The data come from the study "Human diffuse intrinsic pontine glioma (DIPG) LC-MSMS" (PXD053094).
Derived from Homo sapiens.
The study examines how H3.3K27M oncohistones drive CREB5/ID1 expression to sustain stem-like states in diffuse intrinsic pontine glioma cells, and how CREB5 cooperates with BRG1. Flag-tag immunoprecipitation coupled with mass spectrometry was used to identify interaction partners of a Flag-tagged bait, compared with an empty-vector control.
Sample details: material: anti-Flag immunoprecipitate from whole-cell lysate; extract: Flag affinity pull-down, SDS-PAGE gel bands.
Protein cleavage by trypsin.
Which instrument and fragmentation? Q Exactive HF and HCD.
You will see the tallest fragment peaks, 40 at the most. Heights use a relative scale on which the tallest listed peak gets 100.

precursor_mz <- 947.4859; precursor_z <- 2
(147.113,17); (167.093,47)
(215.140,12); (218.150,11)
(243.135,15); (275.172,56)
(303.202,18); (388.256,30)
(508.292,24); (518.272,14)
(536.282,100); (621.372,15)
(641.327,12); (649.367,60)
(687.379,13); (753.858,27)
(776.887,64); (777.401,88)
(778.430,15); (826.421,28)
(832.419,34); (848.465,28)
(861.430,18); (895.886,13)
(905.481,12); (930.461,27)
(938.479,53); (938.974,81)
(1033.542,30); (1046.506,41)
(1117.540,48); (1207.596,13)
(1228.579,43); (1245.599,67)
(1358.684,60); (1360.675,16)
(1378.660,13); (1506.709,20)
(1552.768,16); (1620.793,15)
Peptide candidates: not identified
Neutral mass: 1892.957 Da